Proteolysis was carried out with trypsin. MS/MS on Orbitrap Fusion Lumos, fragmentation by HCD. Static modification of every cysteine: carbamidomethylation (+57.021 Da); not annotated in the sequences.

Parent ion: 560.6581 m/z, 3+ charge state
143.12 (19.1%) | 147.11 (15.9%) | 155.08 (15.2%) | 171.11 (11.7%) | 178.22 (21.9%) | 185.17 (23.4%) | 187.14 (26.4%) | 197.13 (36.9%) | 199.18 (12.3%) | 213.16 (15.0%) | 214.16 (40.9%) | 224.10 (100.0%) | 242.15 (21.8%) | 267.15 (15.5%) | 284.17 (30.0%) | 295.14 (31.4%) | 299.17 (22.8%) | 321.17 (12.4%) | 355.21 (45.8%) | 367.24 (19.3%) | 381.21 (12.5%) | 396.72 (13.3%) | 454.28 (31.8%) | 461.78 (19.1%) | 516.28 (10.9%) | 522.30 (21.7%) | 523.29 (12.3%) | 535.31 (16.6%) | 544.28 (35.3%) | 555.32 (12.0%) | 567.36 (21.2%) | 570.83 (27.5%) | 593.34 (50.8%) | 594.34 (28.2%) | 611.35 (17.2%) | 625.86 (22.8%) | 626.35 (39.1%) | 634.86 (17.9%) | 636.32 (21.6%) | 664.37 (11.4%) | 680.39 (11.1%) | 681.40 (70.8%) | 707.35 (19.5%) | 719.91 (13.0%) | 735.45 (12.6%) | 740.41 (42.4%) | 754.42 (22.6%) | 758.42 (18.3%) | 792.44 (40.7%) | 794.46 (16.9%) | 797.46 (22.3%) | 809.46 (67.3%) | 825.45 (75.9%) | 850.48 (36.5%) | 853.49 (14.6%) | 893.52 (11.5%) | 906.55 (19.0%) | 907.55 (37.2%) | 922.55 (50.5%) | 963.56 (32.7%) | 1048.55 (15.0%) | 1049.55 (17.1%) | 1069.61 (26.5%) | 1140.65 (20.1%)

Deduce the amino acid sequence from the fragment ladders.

The neutral mass is 1678.952 Da for the 3+ precursor at m/z 560.6581.

The y ladder begins at 19.018 (water plus a proton) and is read from the C-terminus:
y1 147.11: +128.09 = K
y2 284.17: +137.06 = H
y3 355.21: +71.04 = A
y4 454.28: +99.07 = V
y5 567.36: +113.08 = L/I
y6 681.40: +114.04 = N
y7 809.46: +128.06 = Q
y8 922.55: +113.09 = L/I
y9 1069.61: +147.06 = F
y10 1140.65: +71.04 = A
Delta mass, final y ion to intact peptide (MH+): 539.31 = a stretch that the mass alone does not identify

From a start of one proton (1.007), the b ions read from the N-terminal end:
b2 242.15: +241.14 = maybe L/I + Q; order not shown
b3 299.17: +57.02 = G
b? 611.35: +312.18 = a stretch that the mass alone does not identify
b? 758.42: +147.07 = F

Across the two ladders, b 299.17 to the complement of y 1140.65: 241.15 = maybe L/I + Q; order not shown

The steps fix [241.14 Da]G[241.15 Da]AFLQNLVAHK, where a mass stands for residues that they leave open. Any L could be I.

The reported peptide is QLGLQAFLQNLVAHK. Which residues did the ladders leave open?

- QL: calculated 241.143, observed 241.14
- LQ: calculated 241.143, observed 241.15
Whole peptide: calculated 1678.952 Da, measured 1678.952.

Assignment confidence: 99%
Assigned peaks:
143.12 int(LG-CO)
147.11 y1
171.11 int(LG)
185.17 int(LV-CO)
213.16 int(LV)
214.16 a2
242.15 b2
267.15 y2-NH3
284.17 y2
299.17 b3
355.21 y3
396.72 y7-NH3++
454.28 y4
461.78 y8++
522.30 b5-H2O
523.29 b5-NH3
535.31 y9++
567.36 y5
570.83 y10++
593.34 b6-H2O
611.35 b6
626.35 y11-NH3++
634.86 y11++
664.37 y6-NH3
681.40 y6
719.91 y13++
740.41 b7-H2O
758.42 b7
792.44 y7-NH3
809.46 y7
853.49 b8-H2O
922.55 y8
1069.61 y9
1140.65 y10